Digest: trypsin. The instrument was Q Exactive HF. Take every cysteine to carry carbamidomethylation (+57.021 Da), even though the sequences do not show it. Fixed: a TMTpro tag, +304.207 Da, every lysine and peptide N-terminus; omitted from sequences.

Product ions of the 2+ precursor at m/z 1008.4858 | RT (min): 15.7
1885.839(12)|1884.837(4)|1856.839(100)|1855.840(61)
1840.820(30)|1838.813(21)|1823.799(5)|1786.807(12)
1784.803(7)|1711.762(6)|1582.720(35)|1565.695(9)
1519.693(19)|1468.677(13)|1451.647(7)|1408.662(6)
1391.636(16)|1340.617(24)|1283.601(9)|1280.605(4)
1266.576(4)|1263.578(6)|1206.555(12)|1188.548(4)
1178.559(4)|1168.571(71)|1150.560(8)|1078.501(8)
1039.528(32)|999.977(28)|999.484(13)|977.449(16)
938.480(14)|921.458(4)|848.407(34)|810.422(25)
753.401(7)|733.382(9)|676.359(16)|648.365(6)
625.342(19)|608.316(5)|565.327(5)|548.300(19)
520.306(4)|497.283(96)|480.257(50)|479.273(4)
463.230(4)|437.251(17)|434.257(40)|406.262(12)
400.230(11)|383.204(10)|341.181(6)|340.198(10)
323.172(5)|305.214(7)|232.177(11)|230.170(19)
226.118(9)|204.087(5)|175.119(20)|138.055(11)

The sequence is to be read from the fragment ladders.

Neutral precursor mass: 2014.957 Da, from m/z 1008.4858 at charge 2+.

y ions read from the C-terminal end; the starting point is water plus a proton (19.018):
y1 175.119: +156.101 = R
y3 400.230: +225.111 = a gap that fits P + Q (order open)
y4 497.283: +97.053 = P
y5 625.342: +128.059 = Q
y6 753.401: +128.059 = Q
y7 810.422: +57.021 = G
y8 938.480: +128.058 = Q
y9 1039.528: +101.048 = T
y10 1168.571: +129.043 = E
y11 1283.601: +115.030 = D
y12 1340.617: +57.016 = G
y13 1468.677: +128.060 = Q
y14 1582.720: +114.043 = N
Remainder from the last y ion to MH+: 433.24 = E with the terminal +304.21

b-ion series, N-terminus onward, starting at 1.007 (a proton):
b1 434.257: +433.250 = E with the terminal +304.21
b2 548.300: +114.043 = N
b3 676.359: +128.059 = Q
b4 733.382: +57.023 = G
b5 848.407: +115.025 = D
b6 977.449: +129.042 = E
b7 1078.501: +101.052 = T
b8 1206.555: +128.054 = Q
b9 1263.578: +57.023 = G
b10 1391.636: +128.058 = Q
b11 1519.693: +128.057 = Q

Sequence with mass gaps: ENQGDETQGQQP[225.111]R.

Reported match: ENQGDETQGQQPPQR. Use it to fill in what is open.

225.111: PQ, 225.111 by calculation
Total: 2014.963 Da calculated, 2014.957 Da from the precursor.

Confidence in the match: 99%
Annotation:
mz,ion
175.119,y(1)
226.118,internal QP
305.214,tag ion
323.172,internal QPP
383.204,y(3)-17
400.230,y(3)
406.262,a(1)
434.257,b(1)
479.273,y(4)-18
480.257,y(4)-17
497.283,y(4)
520.306,a(2)
548.300,b(2)
608.316,y(5)-17
625.342,y(5)
648.365,a(3)
676.359,b(3)
733.382,b(4)
753.401,y(6)
810.422,y(7)
848.407,b(5)
921.458,y(8)-17
938.480,y(8)
977.449,b(6)
999.484,prec-18^2
999.977,prec-17^2
1039.528,y(9)
1078.501,b(7)
1150.560,y(10)-18
1168.571,y(10)
1178.559,a(8)
1188.548,b(8)-18
1206.555,b(8)
1263.578,b(9)
1266.576,y(11)-17
1283.601,y(11)
1340.617,y(12)
1391.636,b(10)
1451.647,y(13)-17
1468.677,y(13)
1519.693,b(11)
1565.695,y(14)-17
1582.720,y(14)